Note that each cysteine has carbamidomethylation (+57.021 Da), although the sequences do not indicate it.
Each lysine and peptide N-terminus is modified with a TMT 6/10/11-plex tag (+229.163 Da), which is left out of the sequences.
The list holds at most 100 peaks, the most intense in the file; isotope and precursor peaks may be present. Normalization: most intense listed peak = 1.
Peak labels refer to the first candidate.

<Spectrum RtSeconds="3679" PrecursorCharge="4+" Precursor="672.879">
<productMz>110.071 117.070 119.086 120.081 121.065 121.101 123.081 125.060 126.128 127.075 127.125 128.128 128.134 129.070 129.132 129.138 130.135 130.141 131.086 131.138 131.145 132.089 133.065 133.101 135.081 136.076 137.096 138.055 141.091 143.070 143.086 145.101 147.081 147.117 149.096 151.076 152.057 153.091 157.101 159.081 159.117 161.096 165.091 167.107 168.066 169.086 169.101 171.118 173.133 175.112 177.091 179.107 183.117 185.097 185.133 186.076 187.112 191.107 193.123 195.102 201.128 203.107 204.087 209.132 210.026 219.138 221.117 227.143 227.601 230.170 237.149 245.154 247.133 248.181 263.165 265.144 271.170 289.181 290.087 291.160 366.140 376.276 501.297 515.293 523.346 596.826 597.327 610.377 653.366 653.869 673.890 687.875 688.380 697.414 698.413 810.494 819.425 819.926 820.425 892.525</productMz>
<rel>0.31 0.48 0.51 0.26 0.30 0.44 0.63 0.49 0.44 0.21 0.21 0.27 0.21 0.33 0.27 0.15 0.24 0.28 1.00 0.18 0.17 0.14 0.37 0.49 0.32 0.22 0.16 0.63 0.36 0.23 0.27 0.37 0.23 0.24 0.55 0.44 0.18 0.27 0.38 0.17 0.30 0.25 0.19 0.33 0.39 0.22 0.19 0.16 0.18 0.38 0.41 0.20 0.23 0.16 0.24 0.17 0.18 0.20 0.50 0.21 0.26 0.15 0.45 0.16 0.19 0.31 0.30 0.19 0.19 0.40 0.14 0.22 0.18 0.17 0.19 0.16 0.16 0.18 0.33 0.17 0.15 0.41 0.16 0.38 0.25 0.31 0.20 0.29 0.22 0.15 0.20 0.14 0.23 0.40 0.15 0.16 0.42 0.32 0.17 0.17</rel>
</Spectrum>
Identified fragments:
376.276: y(1)
523.346: y(2)
610.377: y(3)
697.414: y(4)
810.494: y(5)
892.525: b(6)
515.293: b(7)++
596.826: b(8)++
653.366: b(9)++
819.425: b(13)++
687.875: b(10)-H2O++
110.071: H immonium
120.081: F immonium
136.076: Y immonium
230.170: whole tag
126.128: tag reporter
127.125: tag reporter
128.128: tag reporter
128.134: tag reporter
129.132: tag reporter
129.138: tag reporter
130.135: tag reporter
130.141: tag reporter
131.138: tag reporter
131.145: tag reporter
597.327: b(8)++ isotope
653.869: b(9)++ isotope
688.380: b(10)-H2O++ isotope
698.413: y(4) isotope
819.926: b(13)++ isotope
820.425: b(13)++ 2nd isotope
Plausible peptides:
1) LGHNQLHYLSMGGLQISSFK: confident
Mods: only the fixed ones
Chemical formula: C116[13C]8H196N30[15N]2O32S
Calculated mass: 2687.4623 Da
Organism: Mus musculus
Observed mass: 2687.487 Da

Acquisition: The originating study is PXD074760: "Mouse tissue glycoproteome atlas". Organism of origin: Mus musculus. The sample: strain: C57BL/6N; material: small intestine; extract: glycopeptide enriched (ZIC-HILIC); sex: 5 male and 5 female mice plus pooled reference in one TMT set. The peptides come from proteins digested with trypsin. Which instrument and fragmentation? Orbitrap Exploris 240 and HCD.